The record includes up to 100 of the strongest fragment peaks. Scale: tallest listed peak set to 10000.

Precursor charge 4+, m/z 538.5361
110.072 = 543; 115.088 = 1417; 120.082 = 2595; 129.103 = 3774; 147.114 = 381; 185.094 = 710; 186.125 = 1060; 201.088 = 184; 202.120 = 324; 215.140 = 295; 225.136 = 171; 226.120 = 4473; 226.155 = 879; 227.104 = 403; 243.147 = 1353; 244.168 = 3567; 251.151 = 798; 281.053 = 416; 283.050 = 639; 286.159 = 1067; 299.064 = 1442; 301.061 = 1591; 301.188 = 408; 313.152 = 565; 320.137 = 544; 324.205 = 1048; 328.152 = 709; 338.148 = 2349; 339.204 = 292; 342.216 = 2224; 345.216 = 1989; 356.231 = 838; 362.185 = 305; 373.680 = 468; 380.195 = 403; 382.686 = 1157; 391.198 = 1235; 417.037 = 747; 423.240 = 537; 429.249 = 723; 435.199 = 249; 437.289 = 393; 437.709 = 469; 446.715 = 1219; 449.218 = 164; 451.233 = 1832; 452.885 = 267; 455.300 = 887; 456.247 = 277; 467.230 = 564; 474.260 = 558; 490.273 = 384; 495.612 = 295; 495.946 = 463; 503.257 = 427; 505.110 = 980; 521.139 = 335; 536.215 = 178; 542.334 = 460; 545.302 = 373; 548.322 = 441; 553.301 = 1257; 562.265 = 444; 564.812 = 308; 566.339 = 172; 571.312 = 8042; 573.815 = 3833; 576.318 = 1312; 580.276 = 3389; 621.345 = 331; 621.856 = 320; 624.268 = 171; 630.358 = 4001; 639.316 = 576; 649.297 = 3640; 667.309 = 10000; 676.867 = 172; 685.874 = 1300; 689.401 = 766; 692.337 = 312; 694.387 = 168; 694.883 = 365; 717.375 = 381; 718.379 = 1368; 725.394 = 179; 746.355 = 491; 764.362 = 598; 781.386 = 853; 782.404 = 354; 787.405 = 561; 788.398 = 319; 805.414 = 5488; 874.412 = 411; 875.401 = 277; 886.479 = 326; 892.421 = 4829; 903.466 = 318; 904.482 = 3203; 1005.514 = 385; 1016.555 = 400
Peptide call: AEHLESPQLGGKVSFPETPK (confidence 99%)
Mods: none | Molecular formula: C96H151N25O31 | Bond coverage: 17 of 19 | From protein: Homeobox protein Hox-C10 (HOXC10, Q9NYD6) | Protein positions: 184-203 | Measured neutral mass: 2150.115 Da
Assigned peaks:
* 110.072 = imm H
* 120.082 = imm F
* 129.103 = y1-H2O
* 147.114 = y1
* 185.094 = internal SP
* 186.125 = internal GK
* 201.088 = b2
* 226.120 = b4^2+
* 226.155 = y2-H2O
* 227.104 = internal PE
* 243.147 = internal GGK
* 244.168 = y2
* 251.151 = internal HL
* 286.159 = y5^2+
* 313.152 = internal SPQ
* 320.137 = b3-H2O
* 328.152 = internal PET
* 338.148 = b3
* 339.204 = internal PQL
* 342.216 = internal GGKV
* 345.216 = y3
* 356.231 = internal LGGK
* 362.185 = internal EHL-H2O
* 373.680 = b7-H2O^2+
* 380.195 = internal EHL
* 382.686 = b7^2+
* 423.240 = a4
* 437.709 = b8-H2O^2+
* 446.715 = b8^2+
* 451.233 = b4
* 456.247 = y4-H2O
* 467.230 = internal HLES
* 474.260 = y4
* 495.612 = y14^3+
* 495.946 = y14^3+ 13C
* 503.257 = b9^2+
* 545.302 = y10^2+
* 553.301 = y5-H2O
* 562.265 = b5-H2O
* 564.812 = y11-H2O^2+
* 571.312 = y5
* 573.815 = y11^2+
* 580.276 = b5
* 630.358 = y12^2+
* 639.316 = a6
* 649.297 = b6-H2O
* 667.309 = b6
* 685.874 = y13-NH3^2+
* 694.387 = y13^2+
* 717.375 = b14^2+
* 718.379 = y6
* 746.355 = b7-H2O
* 764.362 = b7
* 782.404 = b15-NH3^2+
* 787.405 = y7-H2O
* 805.414 = y7
* 874.412 = b8-H2O
* 875.401 = b8-NH3
* 886.479 = y8-H2O
* 892.421 = b8
* 904.482 = y8
* 1005.514 = b9

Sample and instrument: Sampled organism(s): Homo sapiens. Protease used: trypsin. MS2 fragmentation method: HCD.